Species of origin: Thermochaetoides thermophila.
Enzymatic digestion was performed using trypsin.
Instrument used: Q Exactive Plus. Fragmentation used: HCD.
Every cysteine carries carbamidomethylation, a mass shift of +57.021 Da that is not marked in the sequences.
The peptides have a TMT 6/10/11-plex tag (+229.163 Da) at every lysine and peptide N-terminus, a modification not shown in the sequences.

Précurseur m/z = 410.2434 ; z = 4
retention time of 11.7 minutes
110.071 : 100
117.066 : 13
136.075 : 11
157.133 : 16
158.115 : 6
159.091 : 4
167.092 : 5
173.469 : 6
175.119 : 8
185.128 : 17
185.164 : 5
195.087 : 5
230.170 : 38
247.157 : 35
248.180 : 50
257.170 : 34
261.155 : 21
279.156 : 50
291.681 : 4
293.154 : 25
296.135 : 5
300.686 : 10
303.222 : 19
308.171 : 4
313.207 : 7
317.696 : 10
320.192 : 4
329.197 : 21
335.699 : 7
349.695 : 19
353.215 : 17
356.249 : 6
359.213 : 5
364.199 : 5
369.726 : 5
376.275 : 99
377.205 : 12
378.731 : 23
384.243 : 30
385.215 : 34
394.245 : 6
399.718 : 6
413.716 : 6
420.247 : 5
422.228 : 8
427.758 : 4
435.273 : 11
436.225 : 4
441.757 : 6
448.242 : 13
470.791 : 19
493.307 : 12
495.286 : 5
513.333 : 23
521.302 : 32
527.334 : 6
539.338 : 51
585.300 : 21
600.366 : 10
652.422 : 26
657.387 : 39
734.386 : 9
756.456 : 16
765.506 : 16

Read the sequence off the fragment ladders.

The neutral mass of the precursor (m/z 410.2434, 4+) is 1636.944 Da.

Series: y; read from: C-terminus; start: water plus a proton (19.018):
y1 376.275: +357.257 = K(+229.16)
y2 513.333: +137.058 = H
y3 600.366: +87.033 = S
y4 657.387: +57.021 = G
y5 756.456: +99.069 = V
Difference between MH+ and the last y ion: 881.50 = a gap, left open

b series | from N-terminus | start H+ (1.007):
b1 377.205: +376.198 = M(+15.99) with the terminal +229.16
b2 448.242: +71.037 = A
b3 585.300: +137.058 = H

From b 585.300, y 756.456 and the neutral mass: 297.20 = a gap, left open

Together the steps give M[Oxidation]AH[297.20 Da]VGSHK, with each open stretch written as its mass.

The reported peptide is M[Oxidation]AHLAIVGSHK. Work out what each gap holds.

LAI weighs 297.205, for the gap of 297.20.
Calculated mass 1636.949 Da; observed 1636.944 Da.

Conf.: 99%
Identified fragments:
- 110.071: imm. H
- 157.133: internal-LA-CO
- 185.128: internal-LA
- 230.170: tag ion
- 257.170: y2^2
- 291.681: y3-H2O^2
- 293.154: b3^2
- 300.686: y3^2
- 320.192: y4-H2O^2
- 329.197: y4^2
- 349.695: b4^2
- 369.726: y5-H2O^2
- 376.275: y1
- 377.205: b1
- 378.731: y5^2
- 384.243: b2-CH4SO
- 385.215: b5^2
- 394.245: parent-CH4SO^4
- 420.247: a2
- 435.273: y6^2
- 441.757: b6^2
- 448.242: b2
- 470.791: y7^2
- 513.333: y2
- 521.302: b3-CH4SO
- 527.334: y8^2
- 585.300: b3
- 600.366: y3
- 657.387: y4
- 756.456: y5